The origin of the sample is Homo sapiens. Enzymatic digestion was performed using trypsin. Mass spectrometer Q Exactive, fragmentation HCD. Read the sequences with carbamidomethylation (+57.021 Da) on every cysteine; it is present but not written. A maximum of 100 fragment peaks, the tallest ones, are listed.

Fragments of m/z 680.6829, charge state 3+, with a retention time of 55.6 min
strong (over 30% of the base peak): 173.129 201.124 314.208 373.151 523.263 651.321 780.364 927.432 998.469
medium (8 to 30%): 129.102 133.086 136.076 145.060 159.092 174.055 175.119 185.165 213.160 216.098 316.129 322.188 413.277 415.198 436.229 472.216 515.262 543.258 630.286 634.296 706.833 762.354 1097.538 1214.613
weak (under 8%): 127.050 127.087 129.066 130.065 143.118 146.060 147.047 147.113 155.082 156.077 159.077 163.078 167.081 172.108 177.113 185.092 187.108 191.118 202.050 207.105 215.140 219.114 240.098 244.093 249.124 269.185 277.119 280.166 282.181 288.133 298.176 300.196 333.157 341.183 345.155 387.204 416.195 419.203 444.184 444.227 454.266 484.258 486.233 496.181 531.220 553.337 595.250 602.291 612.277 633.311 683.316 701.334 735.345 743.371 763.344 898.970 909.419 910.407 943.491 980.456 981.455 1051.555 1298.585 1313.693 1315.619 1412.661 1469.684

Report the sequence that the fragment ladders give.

The precursor appears at m/z 680.6829 with charge 3+; its neutral mass is 2039.027 Da.

Start at 19.018 (water plus a proton) and follow the y series from the C-terminus:
y1 175.119: +156.101 = R
y2 322.188: +147.069 = F
y3 436.229: +114.041 = N
y4 523.263: +87.034 = S
y5 651.321: +128.058 = Q
y6 780.364: +129.043 = E
y7 927.432: +147.068 = F
y8 998.469: +71.037 = A
y9 1097.538: +99.069 = V
y ion 1315.619: +218.081 = a gap that may be A + M(+15.99), or M + S (this step gives no order)
y ion 1412.661: +97.042 = P
y ion 1469.684: +57.023 = G
Taking the last y ion from MH+ leaves 570.35 = a gap, left open

b series from the N-terminal end, starting value H+ (1.007):
b2 201.124: +200.117 = a gap that may be L/I + S, or T + V (this step gives no order)
b3 314.208: +113.084 = L/I
b4 413.277: +99.069 = V
b ion 943.491: +530.214 = a gap, left open

The complement of y 1469.684 lies 158.08 from b 413.277: a gap that may be A + S, or G + T (this step gives no order)

These steps get as far as (200.117 Da)LV(158.08 Da)GP(218.081 Da)VAFEQSNFR, leaving the gaps open. Any L could be I.

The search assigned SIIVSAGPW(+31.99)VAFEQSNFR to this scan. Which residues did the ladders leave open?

Gap 200.117 -> SI (200.116)
Gap 158.08 -> SA (158.069)
Gap 218.081 -> W(+31.99) (218.069)
Calculated mass 2039.011 Da; observed 2039.027 Da.

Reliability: 0.90
Annotation: int(GP-CO) at 127.087; int(AG) at 129.066; int(GP) at 155.082; int(SA) at 159.077; W immonium at 159.092; a2 at 173.129; y1 at 175.119; int(IV-CO) at 185.165; int(VS) at 187.108; int(AF-CO) at 191.118; b2 at 201.124; int(IV) at 213.160; int(QS) at 216.098; int(AF) at 219.114; int(FE-CO) at 249.124; int(FE) at 277.119; int(PW(+31.99)-CO) at 288.133; b3 at 314.208; int(PW(+31.99)) at 316.129; y2 at 322.188; int(GPW(+31.99)) at 373.151; b4 at 413.277; int(PW(+31.99)V) at 415.198; y3-NH3 at 419.203; y3 at 436.229; int(GPW(+31.99)V) at 472.216; int(PW(+31.99)VA) at 486.233; y4 at 523.263; b6-H2O at 553.337; y5-H2O at 633.311; y5-NH3 at 634.296; y5 at 651.321; y11++ at 706.833; y12++ at 735.345; y6-H2O at 762.354; y6-NH3 at 763.344; y6 at 780.364; y7-H2O at 909.419; y7-NH3 at 910.407; y7 at 927.432; b9 at 943.491; y8-H2O at 980.456; y8 at 998.469; y9 at 1097.538; y10-NH3 at 1298.585; y10 at 1315.619; y11 at 1412.661; y12 at 1469.684